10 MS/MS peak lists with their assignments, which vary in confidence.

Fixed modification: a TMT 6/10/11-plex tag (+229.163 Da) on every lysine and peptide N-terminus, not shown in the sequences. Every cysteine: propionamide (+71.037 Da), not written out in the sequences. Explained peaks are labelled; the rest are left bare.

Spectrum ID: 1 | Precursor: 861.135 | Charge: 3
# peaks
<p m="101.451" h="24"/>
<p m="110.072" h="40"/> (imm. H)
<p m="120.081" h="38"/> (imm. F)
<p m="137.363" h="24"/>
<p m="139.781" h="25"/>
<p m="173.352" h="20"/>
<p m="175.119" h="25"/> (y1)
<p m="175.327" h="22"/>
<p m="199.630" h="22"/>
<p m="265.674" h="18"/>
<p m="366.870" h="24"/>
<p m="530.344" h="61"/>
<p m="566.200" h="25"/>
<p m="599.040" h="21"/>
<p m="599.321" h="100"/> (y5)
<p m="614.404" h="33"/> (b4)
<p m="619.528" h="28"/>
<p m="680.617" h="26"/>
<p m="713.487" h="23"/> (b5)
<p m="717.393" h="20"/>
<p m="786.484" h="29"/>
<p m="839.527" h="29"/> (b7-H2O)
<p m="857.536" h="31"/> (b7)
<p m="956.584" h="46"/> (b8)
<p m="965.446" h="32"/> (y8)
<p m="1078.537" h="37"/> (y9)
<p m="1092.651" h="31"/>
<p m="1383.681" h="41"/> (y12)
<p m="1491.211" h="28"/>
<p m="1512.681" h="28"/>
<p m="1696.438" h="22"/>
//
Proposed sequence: GLTIVGSVLEGTFLDNHPQAQR
Probability: 0.90
Explained intensity: 49%
Bonds covered: 9 of 21
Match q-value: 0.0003
Species: Mus musculus

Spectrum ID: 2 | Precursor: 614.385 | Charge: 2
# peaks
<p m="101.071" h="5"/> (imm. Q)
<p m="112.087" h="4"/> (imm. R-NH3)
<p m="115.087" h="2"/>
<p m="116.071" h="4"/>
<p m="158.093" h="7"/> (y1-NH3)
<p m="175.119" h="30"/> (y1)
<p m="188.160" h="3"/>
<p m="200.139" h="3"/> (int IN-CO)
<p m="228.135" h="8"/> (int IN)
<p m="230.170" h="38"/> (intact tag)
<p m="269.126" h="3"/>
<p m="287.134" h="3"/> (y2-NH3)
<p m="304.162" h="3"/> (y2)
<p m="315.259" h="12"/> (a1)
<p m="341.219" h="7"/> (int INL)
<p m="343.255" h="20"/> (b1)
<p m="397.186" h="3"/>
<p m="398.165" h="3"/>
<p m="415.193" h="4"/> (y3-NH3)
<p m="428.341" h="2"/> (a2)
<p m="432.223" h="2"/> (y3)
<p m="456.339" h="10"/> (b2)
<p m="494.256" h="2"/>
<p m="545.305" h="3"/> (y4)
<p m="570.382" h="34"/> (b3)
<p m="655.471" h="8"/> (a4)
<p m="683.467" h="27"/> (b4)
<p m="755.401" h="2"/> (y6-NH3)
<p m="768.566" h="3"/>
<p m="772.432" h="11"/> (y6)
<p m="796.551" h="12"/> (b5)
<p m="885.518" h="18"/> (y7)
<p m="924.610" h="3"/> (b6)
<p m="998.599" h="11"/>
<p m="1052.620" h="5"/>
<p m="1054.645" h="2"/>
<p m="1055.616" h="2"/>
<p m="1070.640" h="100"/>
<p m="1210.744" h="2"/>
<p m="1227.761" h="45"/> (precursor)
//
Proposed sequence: LINLLQER
Probability: 0.99
Explained intensity: 69%
Bonds covered: 7 of 7
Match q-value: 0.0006
Species: Mus musculus

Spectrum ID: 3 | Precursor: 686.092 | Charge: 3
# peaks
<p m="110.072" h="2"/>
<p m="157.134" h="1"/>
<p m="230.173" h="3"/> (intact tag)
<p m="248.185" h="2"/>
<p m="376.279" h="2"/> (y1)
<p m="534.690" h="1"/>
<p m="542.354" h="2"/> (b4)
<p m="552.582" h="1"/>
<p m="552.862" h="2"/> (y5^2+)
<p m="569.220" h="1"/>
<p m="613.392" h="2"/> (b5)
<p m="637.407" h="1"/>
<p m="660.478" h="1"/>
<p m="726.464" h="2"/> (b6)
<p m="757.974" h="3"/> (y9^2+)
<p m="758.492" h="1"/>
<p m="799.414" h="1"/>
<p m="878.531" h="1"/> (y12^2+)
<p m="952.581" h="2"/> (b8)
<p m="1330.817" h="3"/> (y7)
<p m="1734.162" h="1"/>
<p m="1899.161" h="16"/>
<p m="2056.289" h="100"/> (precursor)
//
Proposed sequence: AAAVALPEEELKK
Probability: 0.90
Explained intensity: 81%
Bonds covered: 6 of 12
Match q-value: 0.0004
Species: Mus musculus

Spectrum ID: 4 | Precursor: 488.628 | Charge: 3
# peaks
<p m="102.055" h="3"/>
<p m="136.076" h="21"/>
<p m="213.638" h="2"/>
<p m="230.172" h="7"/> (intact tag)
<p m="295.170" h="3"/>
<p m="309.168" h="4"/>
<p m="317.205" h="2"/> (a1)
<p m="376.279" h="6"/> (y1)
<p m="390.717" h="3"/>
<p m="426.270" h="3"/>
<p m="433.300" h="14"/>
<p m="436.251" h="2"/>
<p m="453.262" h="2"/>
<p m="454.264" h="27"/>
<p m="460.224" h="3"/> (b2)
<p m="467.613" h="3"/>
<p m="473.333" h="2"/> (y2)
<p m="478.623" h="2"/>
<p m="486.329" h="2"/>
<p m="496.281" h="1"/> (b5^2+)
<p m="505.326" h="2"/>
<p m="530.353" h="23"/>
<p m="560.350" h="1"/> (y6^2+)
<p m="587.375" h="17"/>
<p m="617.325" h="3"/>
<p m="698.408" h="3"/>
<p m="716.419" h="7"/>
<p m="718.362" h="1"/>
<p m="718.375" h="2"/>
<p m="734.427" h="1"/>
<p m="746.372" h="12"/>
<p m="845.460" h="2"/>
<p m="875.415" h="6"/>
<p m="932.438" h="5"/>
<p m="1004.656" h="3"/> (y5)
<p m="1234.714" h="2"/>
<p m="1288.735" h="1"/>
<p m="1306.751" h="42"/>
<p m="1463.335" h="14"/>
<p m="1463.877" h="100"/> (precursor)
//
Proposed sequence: DDKSSPK
Probability: 0.90
Explained intensity: 35%
Bonds covered: 4 of 6
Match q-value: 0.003
Species: Mus musculus

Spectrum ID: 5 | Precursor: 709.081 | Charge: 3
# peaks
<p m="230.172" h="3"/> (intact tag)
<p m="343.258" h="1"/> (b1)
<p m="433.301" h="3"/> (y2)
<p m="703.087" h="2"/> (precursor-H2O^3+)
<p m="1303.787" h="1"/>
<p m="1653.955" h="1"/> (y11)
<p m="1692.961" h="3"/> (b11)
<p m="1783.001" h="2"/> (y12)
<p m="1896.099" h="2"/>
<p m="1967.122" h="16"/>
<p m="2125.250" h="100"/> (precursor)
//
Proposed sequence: IEAACFATIKDGK
Probability: 0.90
Explained intensity: 86%
Bonds covered: 3 of 12
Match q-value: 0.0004
Species: Mus musculus

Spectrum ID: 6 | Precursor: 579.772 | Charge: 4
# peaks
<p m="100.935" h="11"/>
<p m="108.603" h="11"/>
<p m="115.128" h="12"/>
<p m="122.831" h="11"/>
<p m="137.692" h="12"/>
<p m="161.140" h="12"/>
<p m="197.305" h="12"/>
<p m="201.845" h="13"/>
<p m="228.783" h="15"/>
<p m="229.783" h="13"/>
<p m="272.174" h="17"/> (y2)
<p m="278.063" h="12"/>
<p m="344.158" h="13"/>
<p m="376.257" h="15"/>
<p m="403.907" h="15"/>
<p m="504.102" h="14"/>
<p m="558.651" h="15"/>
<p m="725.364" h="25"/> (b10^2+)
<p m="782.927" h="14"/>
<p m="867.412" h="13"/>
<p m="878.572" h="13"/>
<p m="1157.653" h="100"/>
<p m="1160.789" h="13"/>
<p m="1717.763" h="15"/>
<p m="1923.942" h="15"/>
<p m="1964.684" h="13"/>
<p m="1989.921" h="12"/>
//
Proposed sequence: HCEVHQMIGNYMWDPR
Probability: 0.60

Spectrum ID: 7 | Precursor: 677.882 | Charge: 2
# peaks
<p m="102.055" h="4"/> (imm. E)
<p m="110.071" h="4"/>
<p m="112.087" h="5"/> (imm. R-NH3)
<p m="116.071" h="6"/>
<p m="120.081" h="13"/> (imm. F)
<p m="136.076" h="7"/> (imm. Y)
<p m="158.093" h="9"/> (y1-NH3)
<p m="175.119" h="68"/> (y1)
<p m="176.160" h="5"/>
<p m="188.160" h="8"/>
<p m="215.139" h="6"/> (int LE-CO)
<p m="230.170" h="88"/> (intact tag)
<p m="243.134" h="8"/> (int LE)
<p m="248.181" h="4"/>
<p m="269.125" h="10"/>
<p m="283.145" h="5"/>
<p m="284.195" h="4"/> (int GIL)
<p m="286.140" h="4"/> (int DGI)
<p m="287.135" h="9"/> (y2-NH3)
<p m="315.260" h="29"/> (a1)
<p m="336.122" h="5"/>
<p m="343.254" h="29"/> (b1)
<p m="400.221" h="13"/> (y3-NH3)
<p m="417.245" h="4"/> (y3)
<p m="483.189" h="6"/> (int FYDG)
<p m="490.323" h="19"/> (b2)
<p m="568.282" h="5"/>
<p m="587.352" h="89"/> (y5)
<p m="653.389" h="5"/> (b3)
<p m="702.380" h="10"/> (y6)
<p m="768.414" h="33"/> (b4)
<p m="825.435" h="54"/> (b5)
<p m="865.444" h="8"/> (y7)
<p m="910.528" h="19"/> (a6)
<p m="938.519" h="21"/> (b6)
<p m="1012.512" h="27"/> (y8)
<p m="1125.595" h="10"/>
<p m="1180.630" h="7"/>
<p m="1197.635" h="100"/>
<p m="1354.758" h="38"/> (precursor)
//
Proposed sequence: IFYDGILER
Probability: 0.99
Explained intensity: 79%
Bonds covered: 7 of 8
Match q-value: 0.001
Species: Mus musculus

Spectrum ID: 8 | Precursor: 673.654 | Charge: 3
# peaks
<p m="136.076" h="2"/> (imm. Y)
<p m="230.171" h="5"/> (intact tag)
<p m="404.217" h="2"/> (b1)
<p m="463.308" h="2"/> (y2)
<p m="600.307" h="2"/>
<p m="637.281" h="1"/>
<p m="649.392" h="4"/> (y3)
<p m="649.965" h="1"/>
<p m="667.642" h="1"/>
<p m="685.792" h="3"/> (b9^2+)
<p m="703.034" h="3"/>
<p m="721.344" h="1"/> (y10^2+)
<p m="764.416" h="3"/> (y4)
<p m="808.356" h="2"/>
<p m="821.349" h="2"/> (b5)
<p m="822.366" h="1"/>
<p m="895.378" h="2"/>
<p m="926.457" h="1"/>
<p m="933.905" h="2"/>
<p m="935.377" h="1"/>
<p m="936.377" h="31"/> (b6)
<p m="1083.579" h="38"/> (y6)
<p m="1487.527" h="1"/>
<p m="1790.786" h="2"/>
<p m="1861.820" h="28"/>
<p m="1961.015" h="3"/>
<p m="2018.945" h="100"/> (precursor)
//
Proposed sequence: CCGGEDYRDWSK
Probability: 0.99
Explained intensity: 79%
Bonds covered: 7 of 11
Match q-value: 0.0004
Species: Mus musculus

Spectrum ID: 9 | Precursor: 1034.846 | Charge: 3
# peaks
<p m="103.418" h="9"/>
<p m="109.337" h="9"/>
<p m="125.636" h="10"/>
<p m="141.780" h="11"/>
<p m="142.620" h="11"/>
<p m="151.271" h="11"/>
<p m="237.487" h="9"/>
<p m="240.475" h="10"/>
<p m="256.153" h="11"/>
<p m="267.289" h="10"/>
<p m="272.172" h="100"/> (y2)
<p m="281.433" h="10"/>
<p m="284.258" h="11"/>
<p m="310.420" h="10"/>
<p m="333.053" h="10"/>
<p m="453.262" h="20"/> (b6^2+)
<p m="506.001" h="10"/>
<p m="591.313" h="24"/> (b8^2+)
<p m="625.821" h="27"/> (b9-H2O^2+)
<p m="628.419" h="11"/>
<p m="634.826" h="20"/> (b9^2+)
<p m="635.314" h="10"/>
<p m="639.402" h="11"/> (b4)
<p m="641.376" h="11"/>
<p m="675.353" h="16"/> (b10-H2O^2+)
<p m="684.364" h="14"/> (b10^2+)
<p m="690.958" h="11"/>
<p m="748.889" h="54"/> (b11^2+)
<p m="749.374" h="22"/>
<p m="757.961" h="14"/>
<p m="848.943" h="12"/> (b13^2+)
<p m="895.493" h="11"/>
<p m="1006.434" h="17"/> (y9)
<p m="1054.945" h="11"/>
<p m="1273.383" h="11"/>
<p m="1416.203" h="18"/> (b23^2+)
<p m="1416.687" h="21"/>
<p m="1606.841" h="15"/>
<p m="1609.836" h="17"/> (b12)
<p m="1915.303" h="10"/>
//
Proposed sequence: NPVVHEFESVELSCIITDSQTSDPR
Probability: 0.90
Explained intensity: 53%
Bonds covered: 10 of 24
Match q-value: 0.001
Species: Mus musculus

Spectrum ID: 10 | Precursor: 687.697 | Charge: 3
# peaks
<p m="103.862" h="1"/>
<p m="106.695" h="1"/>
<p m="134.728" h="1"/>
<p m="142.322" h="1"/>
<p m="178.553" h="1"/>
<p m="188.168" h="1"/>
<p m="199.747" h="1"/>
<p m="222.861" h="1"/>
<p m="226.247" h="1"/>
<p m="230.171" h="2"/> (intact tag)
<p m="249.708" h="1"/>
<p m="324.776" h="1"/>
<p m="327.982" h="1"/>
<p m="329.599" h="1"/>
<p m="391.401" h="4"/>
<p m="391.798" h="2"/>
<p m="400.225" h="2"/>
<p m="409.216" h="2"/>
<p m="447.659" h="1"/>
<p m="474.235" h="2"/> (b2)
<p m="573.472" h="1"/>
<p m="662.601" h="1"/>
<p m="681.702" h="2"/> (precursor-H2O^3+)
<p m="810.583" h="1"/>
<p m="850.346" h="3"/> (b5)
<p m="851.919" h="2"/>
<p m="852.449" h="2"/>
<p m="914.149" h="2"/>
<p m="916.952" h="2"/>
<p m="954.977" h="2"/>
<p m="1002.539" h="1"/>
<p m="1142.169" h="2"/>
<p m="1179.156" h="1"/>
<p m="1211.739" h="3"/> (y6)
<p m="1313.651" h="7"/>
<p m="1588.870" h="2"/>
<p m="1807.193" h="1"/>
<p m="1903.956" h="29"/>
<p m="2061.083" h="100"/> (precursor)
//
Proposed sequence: EDCSDEKVYSK
Probability: 0.60

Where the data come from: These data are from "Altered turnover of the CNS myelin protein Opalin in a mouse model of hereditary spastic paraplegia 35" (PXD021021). Derived from Mus musculus. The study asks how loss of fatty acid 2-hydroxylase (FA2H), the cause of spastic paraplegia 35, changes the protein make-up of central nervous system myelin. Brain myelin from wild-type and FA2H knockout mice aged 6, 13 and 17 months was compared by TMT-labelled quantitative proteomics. Myelin purified from brain by sucrose gradient; acetone precipitation, DTT reduction, acrylamide alkylation, trypsin digestion, TMTsixplex labelling, OFFGEL fractionation (12 fractions), StageTip desalting; Easy-nLC C18 60 min gradient, Orbitrap Velos HCD top10. The proteins were cleaved with trypsin. Analysis was carried out on LTQ Orbitrap Velos. Where isotope peaks gave a fragment's charge, it was converted to its singly charged m/z.